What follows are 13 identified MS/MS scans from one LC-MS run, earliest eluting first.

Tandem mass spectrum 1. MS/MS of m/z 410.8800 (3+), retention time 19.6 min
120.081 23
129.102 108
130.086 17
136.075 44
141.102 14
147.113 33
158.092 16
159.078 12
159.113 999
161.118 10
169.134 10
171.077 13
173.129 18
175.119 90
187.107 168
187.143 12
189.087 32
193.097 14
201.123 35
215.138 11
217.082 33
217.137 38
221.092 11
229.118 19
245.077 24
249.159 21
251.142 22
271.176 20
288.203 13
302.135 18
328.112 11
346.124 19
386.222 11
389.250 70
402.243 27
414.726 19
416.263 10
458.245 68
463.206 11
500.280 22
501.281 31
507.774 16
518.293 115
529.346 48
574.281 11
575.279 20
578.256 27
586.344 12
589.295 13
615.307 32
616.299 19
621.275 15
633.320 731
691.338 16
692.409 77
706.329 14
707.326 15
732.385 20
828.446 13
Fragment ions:
mz,ion
175.119,y1 +R
458.245,y3 +PW
586.344,y4 +K
828.446,y8
414.726,y8^2
507.774,y10^2 +VS
217.082,b2 +SE
158.092,y1-NH3
189.087,a2
Potential peptides:
#1 SEVSGGGAKPWR (confidence 0.90)

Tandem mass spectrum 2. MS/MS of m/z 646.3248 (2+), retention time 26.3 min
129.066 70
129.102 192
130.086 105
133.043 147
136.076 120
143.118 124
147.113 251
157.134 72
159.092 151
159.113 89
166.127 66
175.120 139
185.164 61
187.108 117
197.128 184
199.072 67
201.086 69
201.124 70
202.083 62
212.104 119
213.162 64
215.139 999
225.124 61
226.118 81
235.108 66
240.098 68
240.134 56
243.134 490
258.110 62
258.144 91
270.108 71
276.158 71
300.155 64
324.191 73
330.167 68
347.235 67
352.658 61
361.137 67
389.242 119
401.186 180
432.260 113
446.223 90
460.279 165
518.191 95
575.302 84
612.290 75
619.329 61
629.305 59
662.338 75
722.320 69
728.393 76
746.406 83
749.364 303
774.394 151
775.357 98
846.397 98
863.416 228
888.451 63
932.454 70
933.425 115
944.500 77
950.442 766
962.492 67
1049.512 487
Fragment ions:
mz,ion
147.113,y1 +K
276.158,y2 +E
389.242,y3 +I
460.279,y4 +A
575.302,y5 +D
662.338,y6 +S
749.364,y7 +S
863.416,y8 +N
950.442,y9 +S
1049.512,y10 +V
243.134,b2 +EL
129.102,y1-H2O
130.086,y1-NH3
258.144,y2-H2O
846.397,y8-NH3
933.425,y9-NH3
225.124,b2-H2O
324.191,b3-H2O
612.290,b6-H2O
215.139,a2
159.113,int VS-CO
187.108,int VS
202.083,int SN
300.155,int DAI
361.137,int SSDA
Potential peptides:
#1 ELVSNSSDAIEK (confidence 0.99)

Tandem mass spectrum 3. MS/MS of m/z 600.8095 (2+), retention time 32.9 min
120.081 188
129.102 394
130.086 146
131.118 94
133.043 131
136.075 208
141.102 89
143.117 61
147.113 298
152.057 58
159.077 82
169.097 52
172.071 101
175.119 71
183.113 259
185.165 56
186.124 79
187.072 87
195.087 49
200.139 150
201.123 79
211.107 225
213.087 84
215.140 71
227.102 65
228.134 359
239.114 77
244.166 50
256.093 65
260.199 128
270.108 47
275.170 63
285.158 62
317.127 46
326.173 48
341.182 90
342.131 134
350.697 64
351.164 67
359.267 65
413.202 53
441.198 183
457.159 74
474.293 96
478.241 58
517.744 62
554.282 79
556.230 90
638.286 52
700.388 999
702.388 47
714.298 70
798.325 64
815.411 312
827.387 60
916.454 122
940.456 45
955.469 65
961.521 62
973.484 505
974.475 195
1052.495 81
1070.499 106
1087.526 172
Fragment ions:
mz,ion
147.113,y1 +K
260.199,y2 +I
359.267,y3 +V
474.293,y4 +D
700.388,y6 +PE
350.697,y6^2
815.411,y7 +D
916.454,y8 +T
973.484,y9 +G
1087.526,y10 +N
228.134,b2 +LN
285.158,b3 +G
129.102,y1-H2O
130.086,y1-NH3
955.469,y9-H2O
478.241,y9-H2O^2
1070.499,y10-NH3
211.107,b2-NH3
200.139,a2
159.077,int GT
172.071,int NG
213.087,int DP
227.102,int PE
342.131,int DPE
441.198,int PEDV
457.159,int DPED
554.282,int PEDVI
Potential peptides:
#1 LNGTDPEDVIK (confidence 0.99)

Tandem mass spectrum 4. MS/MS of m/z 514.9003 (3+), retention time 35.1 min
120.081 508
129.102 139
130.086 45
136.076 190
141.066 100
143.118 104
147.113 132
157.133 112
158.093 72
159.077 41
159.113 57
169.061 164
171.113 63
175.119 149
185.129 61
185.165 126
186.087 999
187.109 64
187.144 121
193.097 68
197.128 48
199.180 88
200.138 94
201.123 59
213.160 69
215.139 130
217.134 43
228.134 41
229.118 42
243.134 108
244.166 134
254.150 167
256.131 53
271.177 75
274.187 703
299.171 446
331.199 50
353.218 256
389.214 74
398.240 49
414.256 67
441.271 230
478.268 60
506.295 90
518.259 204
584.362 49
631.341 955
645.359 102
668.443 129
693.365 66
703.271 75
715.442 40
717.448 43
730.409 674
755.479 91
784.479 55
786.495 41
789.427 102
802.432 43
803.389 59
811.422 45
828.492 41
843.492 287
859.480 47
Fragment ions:
mz,ion
147.113,y1 +K
244.166,y2 +P
331.199,y3 +S
478.268,y4 +F
693.365,y7 +GSA
703.271,b6
129.102,y1-H2O
130.086,y1-NH3
120.081,F immonium
136.076,Y immonium
Potential peptides:
#1 AEHYSDFGSAFSPK (confidence 0.90)

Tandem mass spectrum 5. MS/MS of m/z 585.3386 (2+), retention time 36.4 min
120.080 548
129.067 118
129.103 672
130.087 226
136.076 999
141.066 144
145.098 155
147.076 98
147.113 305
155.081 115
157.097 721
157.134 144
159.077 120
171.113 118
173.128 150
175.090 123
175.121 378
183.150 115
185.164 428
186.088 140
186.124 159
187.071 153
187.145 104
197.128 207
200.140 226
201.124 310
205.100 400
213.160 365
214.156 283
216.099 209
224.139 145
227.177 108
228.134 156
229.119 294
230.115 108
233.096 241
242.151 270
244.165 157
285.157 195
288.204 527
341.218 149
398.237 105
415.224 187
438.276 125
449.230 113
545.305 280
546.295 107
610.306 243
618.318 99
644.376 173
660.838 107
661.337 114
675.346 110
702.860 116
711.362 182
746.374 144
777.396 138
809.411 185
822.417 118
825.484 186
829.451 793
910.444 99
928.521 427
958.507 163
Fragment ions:
mz,ion
175.121,y1 +R
288.204,y2 +I
545.305,y5 +AAD
644.376,y6 +V
829.451,y8 +GQ
415.224,y8^2
928.521,y9 +V
242.151,b2 +QL
341.218,b3 +V
398.237,b4 +G
224.139,b2-H2O
214.156,a2
285.157,int VGQ
Potential peptides:
#1 QLVGQVAADIR (confidence 0.99)

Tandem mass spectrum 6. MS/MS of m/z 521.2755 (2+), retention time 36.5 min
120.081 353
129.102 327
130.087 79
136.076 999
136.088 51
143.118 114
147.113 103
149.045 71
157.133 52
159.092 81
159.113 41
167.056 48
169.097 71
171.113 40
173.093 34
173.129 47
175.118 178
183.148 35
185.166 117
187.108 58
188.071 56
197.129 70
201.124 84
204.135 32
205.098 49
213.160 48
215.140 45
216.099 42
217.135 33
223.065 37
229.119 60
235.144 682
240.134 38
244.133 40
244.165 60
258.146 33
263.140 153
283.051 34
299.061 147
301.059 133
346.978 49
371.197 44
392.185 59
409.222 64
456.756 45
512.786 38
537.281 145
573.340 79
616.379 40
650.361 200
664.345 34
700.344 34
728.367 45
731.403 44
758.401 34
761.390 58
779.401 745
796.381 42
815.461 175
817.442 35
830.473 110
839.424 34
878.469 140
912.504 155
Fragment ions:
mz,ion
175.118,y1 +R
409.222,y3 +FS
537.281,y4 +Q
650.361,y5 +I
779.401,y6 +E
878.469,y7 +V
263.140,b2 +YV
392.185,b3 +E
761.390,y6-H2O
235.144,a2
201.124,int VE-CO
229.119,int VE
120.081,F immonium
136.076,Y immonium
Potential peptides:
#1 YVEIQFSR (confidence 0.99)

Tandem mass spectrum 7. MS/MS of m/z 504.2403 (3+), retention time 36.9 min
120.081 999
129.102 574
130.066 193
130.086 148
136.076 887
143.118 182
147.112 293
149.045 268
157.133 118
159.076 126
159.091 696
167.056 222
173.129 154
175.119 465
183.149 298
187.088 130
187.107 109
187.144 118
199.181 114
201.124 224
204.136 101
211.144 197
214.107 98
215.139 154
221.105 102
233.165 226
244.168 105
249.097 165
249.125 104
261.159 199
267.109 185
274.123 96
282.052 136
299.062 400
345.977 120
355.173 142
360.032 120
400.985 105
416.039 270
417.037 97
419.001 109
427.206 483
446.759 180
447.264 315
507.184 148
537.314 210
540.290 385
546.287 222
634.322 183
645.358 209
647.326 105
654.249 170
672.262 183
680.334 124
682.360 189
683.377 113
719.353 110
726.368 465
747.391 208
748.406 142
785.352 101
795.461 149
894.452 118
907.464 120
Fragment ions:
mz,ion
175.119,y1 +R
427.206,y3 +HD
214.107,y3^2
540.290,y4 +L
726.368,y5 +W
267.109,b2 +EH
672.262,b5 +EEF
785.352,b6 +I
355.173,y5-NH3^2
249.097,b2-H2O
507.184,b4-H2O
654.249,b5-H2O
120.081,F immonium
159.091,W immonium
Potential peptides:
#1 EHEEFIWLHDR (confidence 0.99)

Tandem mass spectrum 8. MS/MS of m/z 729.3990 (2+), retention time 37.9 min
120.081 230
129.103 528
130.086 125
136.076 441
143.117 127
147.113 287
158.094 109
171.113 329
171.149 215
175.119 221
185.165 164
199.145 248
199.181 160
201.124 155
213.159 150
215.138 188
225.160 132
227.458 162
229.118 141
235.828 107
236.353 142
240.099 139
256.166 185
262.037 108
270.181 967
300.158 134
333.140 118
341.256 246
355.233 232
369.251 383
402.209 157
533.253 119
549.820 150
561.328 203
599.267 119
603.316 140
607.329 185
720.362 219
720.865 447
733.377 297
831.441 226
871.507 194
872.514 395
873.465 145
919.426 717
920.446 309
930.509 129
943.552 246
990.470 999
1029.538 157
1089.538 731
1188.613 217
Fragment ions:
mz,ion
147.113,y1 +K
561.328,y5
733.377,y7 +GD
919.426,y9 +GE
990.470,y10 +A
1089.538,y11 +V
1188.613,y12 +V
171.113,b2 +IG
270.181,b3 +V
369.251,b4 +V
129.103,y1-H2O
130.086,y1-NH3
143.117,a2
341.256,a4
171.149,int VV-CO
199.145,int VV
215.138,int TL
256.166,int GVV
355.233,int GVVV
Potential peptides:
#1 IGVVVAGEGDAETLK (confidence 0.99)

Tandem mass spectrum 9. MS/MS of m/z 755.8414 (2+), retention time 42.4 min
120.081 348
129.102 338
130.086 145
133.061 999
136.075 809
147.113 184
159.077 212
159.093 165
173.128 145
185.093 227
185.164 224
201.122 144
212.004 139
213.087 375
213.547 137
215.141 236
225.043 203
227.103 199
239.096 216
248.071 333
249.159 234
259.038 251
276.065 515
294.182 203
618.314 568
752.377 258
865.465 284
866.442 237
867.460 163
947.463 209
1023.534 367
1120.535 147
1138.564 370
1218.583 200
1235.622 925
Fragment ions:
mz,ion
147.113,y1 +K
294.182,y2 +F
752.377,y6
865.465,y7 +L
1023.534,y9 +GT
1138.564,y10 +D
1235.622,y11 +P
618.314,y11^2
276.065,b2 +DC[Carbamidomethyl]
129.102,y1-H2O
130.086,y1-NH3
1120.535,y10-H2O
1218.583,y11-NH3
248.071,a2
159.077,int GT
173.128,int TV-CO
185.093,int PD-CO
201.122,int TV
213.087,int PD
215.141,int TL
120.081,F immonium
Potential peptides:
#1 DC[Carbamidomethyl]PDGTLTVEEFK (confidence 0.99)

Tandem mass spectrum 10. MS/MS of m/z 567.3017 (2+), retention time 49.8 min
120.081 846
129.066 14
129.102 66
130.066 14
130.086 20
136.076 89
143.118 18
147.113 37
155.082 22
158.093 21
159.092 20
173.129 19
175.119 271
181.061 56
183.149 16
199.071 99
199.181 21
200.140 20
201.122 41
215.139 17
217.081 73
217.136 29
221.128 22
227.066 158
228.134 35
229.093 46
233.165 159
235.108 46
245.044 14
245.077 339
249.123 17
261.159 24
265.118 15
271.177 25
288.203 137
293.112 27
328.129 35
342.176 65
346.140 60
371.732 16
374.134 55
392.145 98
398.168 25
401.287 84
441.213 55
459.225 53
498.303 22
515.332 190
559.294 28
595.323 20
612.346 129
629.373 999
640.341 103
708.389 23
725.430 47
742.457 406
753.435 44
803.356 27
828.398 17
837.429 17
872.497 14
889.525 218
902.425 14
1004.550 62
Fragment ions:
mz,ion
175.119,y1 +R
288.203,y2 +I
401.287,y3 +L
515.332,y4 +N
629.373,y5 +N
742.457,y6 +I
371.732,y6^2
889.525,y7 +F
1004.550,y8 +D
245.077,b2 +ED
392.145,b3 +F
158.093,y1-NH3
271.177,y2-NH3
498.303,y4-NH3
612.346,y5-NH3
725.430,y6-NH3
872.497,y7-NH3
227.066,b2-H2O
374.134,b3-H2O
217.081,a2
200.140,int IN-CO
228.134,int IN
229.093,int NN
233.165,int FI-CO
261.159,int FI
342.176,int INN
120.081,F immonium
Potential peptides:
#1 EDFINNLIR (confidence 0.99)

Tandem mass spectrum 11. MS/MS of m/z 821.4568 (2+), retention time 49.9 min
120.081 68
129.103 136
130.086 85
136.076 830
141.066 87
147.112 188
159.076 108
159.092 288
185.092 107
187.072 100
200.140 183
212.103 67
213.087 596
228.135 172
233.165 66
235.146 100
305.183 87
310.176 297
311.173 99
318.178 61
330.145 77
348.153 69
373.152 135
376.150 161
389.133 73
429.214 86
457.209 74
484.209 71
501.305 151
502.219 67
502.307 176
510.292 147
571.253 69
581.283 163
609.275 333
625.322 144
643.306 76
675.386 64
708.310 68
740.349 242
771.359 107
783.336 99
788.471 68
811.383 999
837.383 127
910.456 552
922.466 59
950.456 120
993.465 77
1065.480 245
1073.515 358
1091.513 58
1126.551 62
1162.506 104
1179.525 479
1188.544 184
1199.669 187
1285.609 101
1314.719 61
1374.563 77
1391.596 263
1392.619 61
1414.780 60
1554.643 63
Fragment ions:
mz,ion
147.112,y1 +K
318.178,y3 +GN
675.386,y6 +IMI
788.471,y7 +I
1199.669,y11
1414.780,y13 +TN
228.135,b2 +NL
129.103,y1-H2O
130.086,y1-NH3
311.173,b3-H2O
200.140,a2
Potential peptides:
#1 NLTNPNTVIIMIGNK (confidence 0.90)

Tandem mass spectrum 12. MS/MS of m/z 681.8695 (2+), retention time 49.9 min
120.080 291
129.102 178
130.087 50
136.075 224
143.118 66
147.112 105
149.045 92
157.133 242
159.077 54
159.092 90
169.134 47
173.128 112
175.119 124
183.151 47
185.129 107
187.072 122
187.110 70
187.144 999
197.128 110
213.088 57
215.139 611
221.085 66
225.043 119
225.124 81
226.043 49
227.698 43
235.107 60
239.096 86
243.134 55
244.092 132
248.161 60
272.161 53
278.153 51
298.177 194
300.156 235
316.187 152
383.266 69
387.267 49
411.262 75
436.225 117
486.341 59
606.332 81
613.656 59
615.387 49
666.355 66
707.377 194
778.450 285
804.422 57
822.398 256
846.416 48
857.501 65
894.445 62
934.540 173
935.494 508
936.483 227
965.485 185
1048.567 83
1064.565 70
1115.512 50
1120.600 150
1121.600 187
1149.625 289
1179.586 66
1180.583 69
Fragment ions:
mz,ion
175.119,y1 +R
387.267,y3 +VL
486.341,y4 +V
615.387,y5 +E
778.450,y6 +Y
934.540,y8 +GV
1120.600,y10 +GE
243.134,b2 +EL
300.156,b3 +G
225.124,b2-H2O
215.139,a2
272.161,a3
244.092,int GEG
136.075,Y immonium
1121.600,y10+i
Potential peptides:
#1 ELGEGVYEVVLR (confidence 0.99)

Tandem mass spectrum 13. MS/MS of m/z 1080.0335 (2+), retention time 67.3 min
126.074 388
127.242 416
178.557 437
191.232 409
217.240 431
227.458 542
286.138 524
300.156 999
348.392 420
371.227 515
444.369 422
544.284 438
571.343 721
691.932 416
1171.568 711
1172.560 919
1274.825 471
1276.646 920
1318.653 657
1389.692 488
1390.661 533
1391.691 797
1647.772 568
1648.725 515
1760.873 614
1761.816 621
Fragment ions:
mz,ion
1171.568,y9
1318.653,y10 +F
1389.692,y11 +A
1647.772,y13 +EE
1760.873,y14 +L
300.156,b3 +IAD
Potential peptides:
#1 IADVLEEAFYEEGEYIIR (confidence 0.90)

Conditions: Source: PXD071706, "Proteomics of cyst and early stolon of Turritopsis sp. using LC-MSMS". Proteomic comparison of mechanical injury-induced cysts and early stolons of the immortal jellyfish Turritopsis sp., focusing on extracellular signal sensing and translation initiation. Three biological replicates of each stage were analysed label-free. Cysts and early stolons lysed, reduced/alkylated, proteolytically digested and cleaned up; label-free LC-MS/MS on an Orbitrap instrument; data processed in Proteome Discoverer. Experimental condition: organism: Turritopsis sp; material: cyst; treatment: mechanical injury. Protein digestion was performed with trypsin. The mass spectrometer used was LTQ Orbitrap, with HCD as the fragmentation method.